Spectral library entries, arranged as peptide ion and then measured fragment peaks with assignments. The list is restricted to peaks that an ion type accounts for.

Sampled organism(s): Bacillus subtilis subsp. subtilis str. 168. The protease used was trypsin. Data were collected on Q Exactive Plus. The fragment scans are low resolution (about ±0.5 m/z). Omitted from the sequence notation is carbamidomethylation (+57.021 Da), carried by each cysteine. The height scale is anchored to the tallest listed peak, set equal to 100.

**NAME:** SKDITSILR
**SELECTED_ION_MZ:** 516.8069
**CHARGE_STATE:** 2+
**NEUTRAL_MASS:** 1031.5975
#m/z (Th),height [%],Ion
175.20,3.6,y1
198.17,4.4,b2-H2O
216.10,14.1,b2
288.28,1.9,y2
313.12,5.8,b3-H2O
331.27,11.1,b3
401.35,2.1,y3
416.33,3.2,a4
426.35,2.7,b4-H2O
444.28,10.1,b4
473.52,7.9,y8 2+
488.42,19.9,y4
489.45,4.3,y4 isotope
545.29,3.6,b5
589.45,53.5,y5
590.47,12.2,y5 isotope
702.50,33.1,y6
703.48,10.7,y6 isotope
799.55,2.7,y7-H2O
800.65,1.8,y7-H2O isotope
817.62,100.0,y7
818.56,30.8,y7 isotope
858.61,1.9,b8
Match confidence: 99%

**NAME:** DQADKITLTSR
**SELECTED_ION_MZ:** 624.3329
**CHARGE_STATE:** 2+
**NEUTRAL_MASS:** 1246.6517
#m/z (Th),height [%],Ion
226.18,7.3,b2-H2O
244.11,18.5,b2
297.26,7.5,b3-H2O
315.15,12.5,b3
363.22,14.1,y3
476.43,25.3,y4
493.84,8.7,b9 2+ or y9-H2O 2+
502.86,22.7,y9 2+
558.27,88.9,b5
566.84,29.3,y10 2+
577.40,100.0,y5
578.47,29.1,y5 isotope
654.39,11.4,b6-NH3
671.47,12.0,b6
690.51,65.7,y6
691.55,22.9,y6 isotope
818.50,38.5,y7
819.57,14.9,y7 isotope
916.63,6.1,y8-NH3
933.71,36.9,y8
934.54,17.0,y8 isotope
1004.62,28.0,y9
1005.68,14.8,y9 isotope
Match confidence: 99%

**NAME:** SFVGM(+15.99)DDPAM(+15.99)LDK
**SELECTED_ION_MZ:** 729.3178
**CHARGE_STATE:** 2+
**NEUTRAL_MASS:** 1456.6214
#m/z (Th),height [%],Ion
207.04,5.0,a2
235.03,7.3,b2
262.17,8.0,y2
334.22,5.5,b3
375.26,12.2,y3
520.18,4.7,b5-H2O
522.40,9.6,y4
534.19,19.1,y9 2+
562.67,7.8,y10 2+
612.40,100.0,y11 2+
653.21,9.0,b6
690.34,79.7,y6
691.47,11.6,y6 isotope
750.31,5.5,b7-H2O
768.21,23.4,b7
805.39,23.7,y7
920.40,38.5,y8
921.36,7.9,y8 isotope
1065.39,5.4,b10-H2O
1067.41,18.2,y9
1083.38,10.9,b10
1124.36,99.6,y10
1125.50,21.8,y10 isotope
1178.35,5.5,b11-H2O
1196.40,11.5,b11
1223.46,13.2,y11
1311.42,14.5,b12
Match confidence: 99%

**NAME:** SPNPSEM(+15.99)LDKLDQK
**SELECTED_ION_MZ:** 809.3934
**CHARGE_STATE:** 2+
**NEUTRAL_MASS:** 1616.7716
#m/z (Th),height [%],Ion
257.26,9.3,y2-H2O
258.21,22.3,y2-NH3
275.17,24.1,y2
503.42,8.8,y4
612.32,14.1,b6
631.37,52.1,y5
660.58,79.1,y11 2+
717.53,51.4,y12 2+
729.45,57.0,y6-NH3
859.58,7.4,y7
987.33,30.9,b9
1135.71,9.3,y9
1228.51,8.5,b11
1319.69,51.9,y11
1320.76,15.8,y11 isotope
1343.59,100.0,b12
1344.68,47.9,b12 isotope
Match confidence: 99%

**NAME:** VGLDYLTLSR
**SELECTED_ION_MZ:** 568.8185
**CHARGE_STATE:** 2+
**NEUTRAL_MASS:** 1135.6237
#m/z (Th),height [%],Ion
262.10,20.8,y2
375.09,36.8,y3
385.13,14.7,b4
476.29,100.0,y4
589.40,74.7,y5
744.46,17.4,b7-H2O
752.44,70.3,y6
753.48,14.6,y6 isotope
867.44,45.9,y7
868.52,15.8,y7 isotope
980.56,10.2,y8
1037.66,16.5,y9
Match confidence: 99%